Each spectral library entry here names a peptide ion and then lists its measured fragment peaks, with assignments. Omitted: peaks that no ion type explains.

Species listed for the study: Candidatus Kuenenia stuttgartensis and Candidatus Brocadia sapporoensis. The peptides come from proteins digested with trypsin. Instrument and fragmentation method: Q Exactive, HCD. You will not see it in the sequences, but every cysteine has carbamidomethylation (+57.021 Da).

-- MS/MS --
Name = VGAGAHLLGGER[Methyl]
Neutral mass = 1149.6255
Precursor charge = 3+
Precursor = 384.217
mass/charge | rel_int | assignment
--- | --- | ---
923.513 | 5 | y9
795.450 | 26 | y7
658.391 | 86 | y6
641.365 | 5 | y6-NH3
545.306 | 100 | y5
528.280 | 10 | y5-NH3
526.289 | 15 | y11++
497.777 | 5 | y10++
462.255 | 10 | y9++
432.222 | 51 | y4
415.195 | 14 | y4-NH3
398.229 | 34 | y7++
379.211 | 6 | int(GAHL)
375.200 | 5 | y3
337.162 | 9 | int(AGAH)
266.126 | 21 | int(GAH)
251.151 | 21 | int(HL)
223.156 | 17 | int(HL-CO)
209.104 | 12 | int(AH)
189.135 | 20 | y1
186.088 | 30 | int(GAG)
181.109 | 5 | int(AH-CO)
172.108 | 14 | y1-NH3
157.098 | 23 | b2
129.103 | 14 | a2
129.066 | 16 | int(GA)
110.072 | 90 | immonium H
101.072 | 14 | int(GA-CO)
86.097 | 19 | immonium L/I
P(correct): 90%

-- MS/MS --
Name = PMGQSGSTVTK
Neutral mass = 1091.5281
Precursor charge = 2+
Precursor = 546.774
mass/charge | rel_int | assignment
--- | --- | ---
995.488 | 24 | y10
864.449 | 50 | y9
679.362 | 28 | y7
592.332 | 12 | y6
448.277 | 7 | y4
347.231 | 7 | y3
286.124 | 12 | b3
248.161 | 34 | y2
230.151 | 10 | y2-H2O
229.101 | 28 | b2
201.106 | 100 | a2
189.070 | 6 | int(MG)
147.113 | 32 | y1
145.062 | 11 | int(SG)
130.087 | 25 | y1-NH3
129.103 | 48 | y1-H2O
104.054 | 10 | immonium M
101.072 | 8 | immonium Q
84.082 | 36 | immonium K-NH3
84.045 | 8 | immonium Q-NH3
P(correct): 99%